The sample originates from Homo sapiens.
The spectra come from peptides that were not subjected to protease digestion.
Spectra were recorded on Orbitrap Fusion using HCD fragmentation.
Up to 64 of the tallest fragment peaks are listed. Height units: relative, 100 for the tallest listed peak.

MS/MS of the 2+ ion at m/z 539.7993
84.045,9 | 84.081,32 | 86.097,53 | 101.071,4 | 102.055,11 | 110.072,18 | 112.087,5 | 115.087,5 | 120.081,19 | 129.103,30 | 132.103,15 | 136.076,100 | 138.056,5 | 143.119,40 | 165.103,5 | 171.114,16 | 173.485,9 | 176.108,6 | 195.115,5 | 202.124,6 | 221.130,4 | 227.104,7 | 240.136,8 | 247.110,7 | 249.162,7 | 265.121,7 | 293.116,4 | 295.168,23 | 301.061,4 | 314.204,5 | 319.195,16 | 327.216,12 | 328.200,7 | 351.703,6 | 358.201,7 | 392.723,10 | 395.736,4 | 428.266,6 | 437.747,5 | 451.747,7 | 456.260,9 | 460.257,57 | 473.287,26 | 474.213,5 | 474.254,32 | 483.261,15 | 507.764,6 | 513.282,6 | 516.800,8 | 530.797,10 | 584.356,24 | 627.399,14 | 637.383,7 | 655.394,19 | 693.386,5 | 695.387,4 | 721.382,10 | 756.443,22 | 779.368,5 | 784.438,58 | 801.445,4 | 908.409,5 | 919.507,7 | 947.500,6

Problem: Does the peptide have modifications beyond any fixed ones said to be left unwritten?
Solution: None.

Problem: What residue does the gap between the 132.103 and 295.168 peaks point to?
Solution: The interval measures 163.065 and matches tyrosine (Y), residue mass 163.063.

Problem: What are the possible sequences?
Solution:
  GLREKAEYL: very strong

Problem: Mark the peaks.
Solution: 132.103 [y1 +L], 295.168 [y2 +Y], 171.114 [b2 +GL], 327.216 [b3 +R], 456.260 [b4 +E], 584.356 [b5 +K], 655.394 [b6 +A], 328.200 [b6(2+)], 784.438 [b7 +E], 392.723 [b7(2+)], 947.500 [b8 +Y], 474.254 [b8(2+)], 637.383 [b6-18], 319.195 [b6-18(2+)], 143.119 [a2], 428.266 [a4], 627.399 [a6], 756.443 [a7], 919.507 [a8], 530.797 [precursor-18(2+)], 265.121 [EY-28 internal], 293.116 [EY internal], 84.045 [immonium E-18], 84.081 [immonium K-17], 86.097 [immonium L/I], 102.055 [immonium E], 112.087 [immonium R-17], 136.076 [immonium Y]

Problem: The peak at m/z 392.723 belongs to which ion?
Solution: The m/z 392.723 peak is b7(2+), meaning the first 7 residues (GLREKAE), charge 2+.